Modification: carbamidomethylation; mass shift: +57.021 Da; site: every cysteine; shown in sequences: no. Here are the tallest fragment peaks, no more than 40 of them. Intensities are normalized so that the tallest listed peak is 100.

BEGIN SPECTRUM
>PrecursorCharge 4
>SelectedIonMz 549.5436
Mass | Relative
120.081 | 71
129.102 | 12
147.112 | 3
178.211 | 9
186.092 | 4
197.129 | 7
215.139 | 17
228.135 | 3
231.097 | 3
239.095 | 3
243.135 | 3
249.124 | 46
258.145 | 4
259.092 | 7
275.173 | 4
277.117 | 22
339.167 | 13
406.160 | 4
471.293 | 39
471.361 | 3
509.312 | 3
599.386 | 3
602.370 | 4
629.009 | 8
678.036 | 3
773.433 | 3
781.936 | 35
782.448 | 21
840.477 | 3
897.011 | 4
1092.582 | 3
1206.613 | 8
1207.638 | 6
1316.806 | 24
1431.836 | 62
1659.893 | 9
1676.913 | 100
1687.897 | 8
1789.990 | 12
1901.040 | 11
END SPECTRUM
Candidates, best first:
* FEELNMDLFRSTLKPVQK | 99%
Modified residues: none; Formula: C99H159N25O29S; Calculated monoisotopic mass: 2194.1456 Da; Mass error: -0.2 ppm; Intensity explained: 84%; Bond coverage: 11 of 17; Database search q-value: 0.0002; Precursor neutral mass: 2194.145 Da
Peaks accounted for: 120.081 = imm. F | 129.102 = y1-H2O | 147.112 = y1 | 197.129 = int(PV) | 215.139 = int(TL) | 228.135 = int(LN) | 231.097 = int(EE-CO) | 243.135 = int(EL) | 249.124 = a2 | 258.145 = y2-NH3 | 259.092 = int(EE) | 275.173 = y2 | 277.117 = b2 | 406.160 = b3 | 471.293 = y4 | 599.386 = y5 | 602.370 = y10++ | 773.433 = y13-NH3++ | 781.936 = y13++ | 1316.806 = y11 | 1431.836 = y12 | 1659.893 = y14-NH3 | 1676.913 = y14 | 1789.990 = y15 | 1901.040 = y16-H2O

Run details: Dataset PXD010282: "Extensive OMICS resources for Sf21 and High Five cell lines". The study's record names Spodoptera frugiperda and Trichoplusia ni. Peptides were generated by digestion with trypsin. Note that fragments of known charge are reported as if singly charged.